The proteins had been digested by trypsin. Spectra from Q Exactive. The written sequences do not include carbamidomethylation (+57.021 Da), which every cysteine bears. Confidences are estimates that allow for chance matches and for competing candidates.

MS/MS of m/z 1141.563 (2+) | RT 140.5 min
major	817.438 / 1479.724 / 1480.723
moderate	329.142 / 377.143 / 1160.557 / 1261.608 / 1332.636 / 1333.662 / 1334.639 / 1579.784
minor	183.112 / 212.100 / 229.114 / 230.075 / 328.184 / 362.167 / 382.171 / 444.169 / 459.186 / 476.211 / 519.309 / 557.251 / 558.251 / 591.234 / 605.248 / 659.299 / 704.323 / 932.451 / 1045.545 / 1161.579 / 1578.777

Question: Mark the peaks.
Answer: 519.309 (y5) | 817.438 (y8) | 932.451 (y9) | 1045.545 (y10) | 1160.557 (y11) | 1261.608 (y12) | 1479.724 (y14) | 1578.777 (y15) | 229.114 (b2) | 328.184 (b3) | 557.251 (b5) | 704.323 (b6) | 1332.636 (b12-H2O) | 212.100 (int(PN)) | 230.075 (int(ND)) | 329.142 (int(DVN)) | 362.167 (int(DFV)) | 377.143 (int(NDF)) | 444.169 (int(DVND)) | 476.211 (int(VNDF)) | 1480.723 (y14 iso1)

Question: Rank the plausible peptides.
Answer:
* LDVNDFVFATDLDPNSTSALK (99%)